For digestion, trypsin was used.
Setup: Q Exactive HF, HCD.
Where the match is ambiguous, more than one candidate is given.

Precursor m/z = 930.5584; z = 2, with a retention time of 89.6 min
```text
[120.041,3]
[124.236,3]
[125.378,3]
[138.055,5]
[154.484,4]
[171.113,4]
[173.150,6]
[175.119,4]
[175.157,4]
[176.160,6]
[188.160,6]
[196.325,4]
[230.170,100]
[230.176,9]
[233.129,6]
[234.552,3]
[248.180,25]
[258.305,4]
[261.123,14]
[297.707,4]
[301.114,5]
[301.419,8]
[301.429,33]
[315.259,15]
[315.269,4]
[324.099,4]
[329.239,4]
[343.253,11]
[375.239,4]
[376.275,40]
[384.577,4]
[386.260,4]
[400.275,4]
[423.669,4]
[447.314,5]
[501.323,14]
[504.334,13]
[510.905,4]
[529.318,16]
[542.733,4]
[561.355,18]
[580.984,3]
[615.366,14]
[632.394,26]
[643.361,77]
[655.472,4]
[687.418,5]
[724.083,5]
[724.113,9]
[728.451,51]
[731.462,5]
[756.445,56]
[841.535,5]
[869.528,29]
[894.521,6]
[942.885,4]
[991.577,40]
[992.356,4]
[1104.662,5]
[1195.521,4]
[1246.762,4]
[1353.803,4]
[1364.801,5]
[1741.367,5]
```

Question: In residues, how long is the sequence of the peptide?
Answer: The peptide is 14 residues long.

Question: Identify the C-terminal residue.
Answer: Lysine (K).

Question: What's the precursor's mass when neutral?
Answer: From (m/z − 1.00728) × 2 we get 1859.102 Da.

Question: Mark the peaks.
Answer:
ion	m/z
y1	376.28
y2	447.31
y3	504.33
y4	561.36
y5	632.39
y6	731.46
y7	894.52
y8	991.58
y9	1104.66
b1	343.25
b2	400.28
b3	529.32
b4	643.36
b5	756.45
b6	869.53
y5-NH3	615.37
a1	315.26
a3	501.32
a5	728.45
a6	841.54
internal-VA	171.11
internal-PY-CO	233.13
internal-PY	261.12
internal-GEN	301.11
cleaved tag	230.17

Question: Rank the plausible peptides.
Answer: (tmt)-LGENIIPYVAGGAK(tmt)
Certainty: very strong

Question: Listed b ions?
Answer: b1, b2, b3, b4, b5 and b6.

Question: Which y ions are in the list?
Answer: y1, y2, y3, y4, y5, y6, y7, y8 and y9.

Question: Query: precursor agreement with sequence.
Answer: The mass error is +5.4 ppm, as the calculated m/z is 930.5534.

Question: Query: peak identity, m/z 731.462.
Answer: The peak at m/z 731.462 is y6: the last 6 residues (VAGGAK), charge 1+.